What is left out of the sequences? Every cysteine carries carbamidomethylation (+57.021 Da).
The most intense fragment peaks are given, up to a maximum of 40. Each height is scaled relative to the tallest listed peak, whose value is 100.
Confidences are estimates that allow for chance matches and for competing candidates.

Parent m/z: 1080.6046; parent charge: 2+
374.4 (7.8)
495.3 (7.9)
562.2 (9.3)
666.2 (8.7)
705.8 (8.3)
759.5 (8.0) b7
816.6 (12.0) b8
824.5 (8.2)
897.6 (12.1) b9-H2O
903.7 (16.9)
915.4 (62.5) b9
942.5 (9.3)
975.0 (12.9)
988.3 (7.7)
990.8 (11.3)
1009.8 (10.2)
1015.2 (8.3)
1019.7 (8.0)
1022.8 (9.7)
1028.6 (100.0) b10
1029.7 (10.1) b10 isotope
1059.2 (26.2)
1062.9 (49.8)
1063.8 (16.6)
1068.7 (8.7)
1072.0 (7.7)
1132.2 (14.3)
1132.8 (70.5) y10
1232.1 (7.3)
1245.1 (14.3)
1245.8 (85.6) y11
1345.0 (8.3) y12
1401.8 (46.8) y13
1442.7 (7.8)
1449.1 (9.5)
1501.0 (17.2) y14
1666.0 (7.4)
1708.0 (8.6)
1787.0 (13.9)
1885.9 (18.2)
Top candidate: VICASEVGVIPIENSLVVQK[Label:13C(6)]
ID confidence: strong
Other candidates: none
PTMs: a heavy SILAC label on K20
Molecular formula: C89[13C]6H164N24O30S
Error: -1.0 ppm
Share of listed intensity explained: 55%
Bonds covered: 5 of 19
Organism: Saccharomyces cerevisiae
Neutral mass: 2159.195 Da

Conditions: The sample was sourced from Saccharomyces cerevisiae. Sample conditions: material: daughter cells; treatment: alpha-factor synchronization; time: one cell cycle after G1 release; fraction: fraction 4. Cleavage enzyme: trypsin. The mass spectrometer used for acquisition was LTQ Orbitrap. Fragment tolerance: 0.5 m/z.